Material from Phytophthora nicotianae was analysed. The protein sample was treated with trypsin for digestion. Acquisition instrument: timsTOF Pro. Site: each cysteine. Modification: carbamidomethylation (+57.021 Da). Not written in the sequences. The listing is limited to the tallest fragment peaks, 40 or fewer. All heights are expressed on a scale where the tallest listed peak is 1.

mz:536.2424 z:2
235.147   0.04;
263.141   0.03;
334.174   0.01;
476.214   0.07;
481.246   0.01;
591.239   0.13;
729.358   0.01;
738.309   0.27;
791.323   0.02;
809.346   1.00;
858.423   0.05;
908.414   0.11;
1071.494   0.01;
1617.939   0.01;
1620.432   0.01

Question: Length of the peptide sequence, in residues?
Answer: It has 9 residues.

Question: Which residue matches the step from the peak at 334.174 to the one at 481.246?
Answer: The peaks are 147.072 apart, matching phenylalanine (F) with residue mass 147.068.

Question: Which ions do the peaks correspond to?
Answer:
809.346 y7
738.309 y6
591.239 y5
908.414 y8
476.214 y4
235.147 a2
263.141 b2
334.174 b3
481.246 b4

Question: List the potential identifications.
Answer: YVAFDEDGR - 99%

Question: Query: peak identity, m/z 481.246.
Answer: That peak, m/z 481.246, is b4: the first 4 residues (YVAF), charge 1+.

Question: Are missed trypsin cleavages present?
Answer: Count: 0.

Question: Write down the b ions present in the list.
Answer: b2, b3 and b4.

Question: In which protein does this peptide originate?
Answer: Profilin (L917_14838, W2KM20), residues 79 to 87; number of other genes with the same peptide: 2.